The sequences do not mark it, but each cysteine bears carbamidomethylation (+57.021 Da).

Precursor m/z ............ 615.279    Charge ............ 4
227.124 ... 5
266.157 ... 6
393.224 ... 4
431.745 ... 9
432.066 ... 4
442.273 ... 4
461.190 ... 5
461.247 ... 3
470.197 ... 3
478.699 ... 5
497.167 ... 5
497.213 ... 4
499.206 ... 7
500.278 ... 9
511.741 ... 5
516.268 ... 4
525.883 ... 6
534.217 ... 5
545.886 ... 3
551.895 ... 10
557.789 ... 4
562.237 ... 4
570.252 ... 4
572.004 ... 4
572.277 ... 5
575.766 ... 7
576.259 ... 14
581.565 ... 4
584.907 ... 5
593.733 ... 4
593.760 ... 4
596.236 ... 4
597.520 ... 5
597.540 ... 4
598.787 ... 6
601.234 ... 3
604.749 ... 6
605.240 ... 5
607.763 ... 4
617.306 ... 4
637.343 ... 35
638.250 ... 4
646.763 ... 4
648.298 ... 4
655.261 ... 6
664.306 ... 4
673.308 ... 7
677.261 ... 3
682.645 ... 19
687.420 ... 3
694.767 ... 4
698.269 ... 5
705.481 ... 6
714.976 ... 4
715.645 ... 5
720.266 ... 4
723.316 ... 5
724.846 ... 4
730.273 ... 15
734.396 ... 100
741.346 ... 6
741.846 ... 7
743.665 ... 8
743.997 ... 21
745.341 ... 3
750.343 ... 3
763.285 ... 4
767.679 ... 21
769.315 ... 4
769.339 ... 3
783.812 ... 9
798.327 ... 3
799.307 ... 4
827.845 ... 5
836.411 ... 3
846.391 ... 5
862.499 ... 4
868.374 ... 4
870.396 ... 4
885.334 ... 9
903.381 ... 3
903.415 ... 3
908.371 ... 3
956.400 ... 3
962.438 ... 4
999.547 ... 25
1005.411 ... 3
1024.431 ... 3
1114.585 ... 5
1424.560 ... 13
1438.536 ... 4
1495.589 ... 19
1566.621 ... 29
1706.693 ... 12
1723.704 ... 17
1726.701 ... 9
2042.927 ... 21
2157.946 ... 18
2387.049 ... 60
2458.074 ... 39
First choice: ASAADTHDHAHDDDHKPPFFAR - high, 99%
PTMs: none | Formula: C106H148N34O35 | Calculated mass: 2457.0846 Da | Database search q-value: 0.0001 | Organism: Caulobacter vibrioides | Order not fixed by the main ion series: S2-A3, T6-D8, H9-A10, H11-D13, P18-F19, F20-R22
Interpreted peaks: {"393.224": "y3", "637.343": "y5", "734.396": "y6", "862.499": "y7", "431.745": "y7++", "999.547": "y8", "500.278": "y8++", "1114.585": "y9", "557.789": "y9++", "741.346": "y12++", "2042.927": "y17", "2157.946": "y18", "743.665": "y19+++", "2387.049": "y21", "597.520": "y21++++", "769.315": "b8", "730.273": "b14++", "664.306": "y11-NH3++", "962.438": "y16-H2O++", "1706.693": "b16-H2O", "1024.431": "b19-H2O++", "2458.074": "prec", "461.190": "int. HDHA", "741.846": "y12++ 13C", "743.997": "y19+++ 13C"}

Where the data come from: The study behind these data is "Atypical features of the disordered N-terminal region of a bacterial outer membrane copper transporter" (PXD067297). The sample was prepared from Caulobacter vibrioides NA1000. Recorded for this sample: strain: NA1000; medium: PYE. Proteolysis: trypsin. Measured on timsTOF Pro.